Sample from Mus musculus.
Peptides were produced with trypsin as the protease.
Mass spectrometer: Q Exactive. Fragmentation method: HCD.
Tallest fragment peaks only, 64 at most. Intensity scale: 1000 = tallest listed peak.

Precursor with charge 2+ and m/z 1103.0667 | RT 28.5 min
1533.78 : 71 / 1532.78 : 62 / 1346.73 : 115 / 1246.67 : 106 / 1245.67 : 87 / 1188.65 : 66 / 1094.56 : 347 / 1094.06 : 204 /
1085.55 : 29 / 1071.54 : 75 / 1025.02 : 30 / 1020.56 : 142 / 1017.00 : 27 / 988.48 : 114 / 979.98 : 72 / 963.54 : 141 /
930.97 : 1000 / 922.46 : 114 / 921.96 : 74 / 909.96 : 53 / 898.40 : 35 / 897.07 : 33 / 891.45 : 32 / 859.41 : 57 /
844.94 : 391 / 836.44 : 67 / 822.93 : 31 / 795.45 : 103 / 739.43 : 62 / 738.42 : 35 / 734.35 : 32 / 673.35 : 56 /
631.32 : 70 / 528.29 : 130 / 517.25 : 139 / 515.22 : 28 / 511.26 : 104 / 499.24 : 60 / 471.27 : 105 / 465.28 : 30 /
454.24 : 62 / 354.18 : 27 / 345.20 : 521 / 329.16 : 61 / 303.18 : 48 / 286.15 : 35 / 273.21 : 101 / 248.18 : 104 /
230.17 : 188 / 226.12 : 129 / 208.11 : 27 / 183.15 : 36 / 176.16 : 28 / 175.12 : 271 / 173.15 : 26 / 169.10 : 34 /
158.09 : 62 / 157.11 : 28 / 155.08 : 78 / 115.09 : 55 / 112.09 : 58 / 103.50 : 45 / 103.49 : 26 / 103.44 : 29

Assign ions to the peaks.
175.12 y1 +R; 303.18 y3 +GA; 471.27 y5 +PA; 528.29 y6 +G; 738.42 y8 +PI; 795.45 y9 +G; 963.54 y11 +PA; 1020.56 y12 +G; 1188.65 y14 +PA; 1245.67 y15 +G; 1346.73 y16 +T; 1532.78 y18 +GE; 844.94 y19^2 +R; 930.97 y21^2 +GD; 345.20 b1 +[+229.1629]-N[+0.9840]; 517.25 b3 +GD; 673.35 b4 +R; 859.41 b6 +GE; 734.35 b14^2; 157.11 y1-H2O; 158.09 y1-NH3; 286.15 y3-NH3; 454.24 y5-NH3; 511.26 y6-NH3; 836.44 y19-NH3^2; 921.96 y21-H2O^2; 922.46 y21-NH3^2; 499.24 b3-H2O; 1094.06 precursor-H2O^2; 1094.56 precursor-NH3^2; 155.08 int(GP); 169.10 int(PA); 226.12 int(GPA); 329.16 int(GDR); 112.09 immonium R-NH3; 230.17 tag ion; 1246.67 y15 isotope; 1533.78 y18 isotope

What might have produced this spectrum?
- [+229.1629]-N[+0.9840]GDRGETGPAGPAGPIGPAGAR | 0.99

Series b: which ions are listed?
b1, b3, b4, b6 and b14.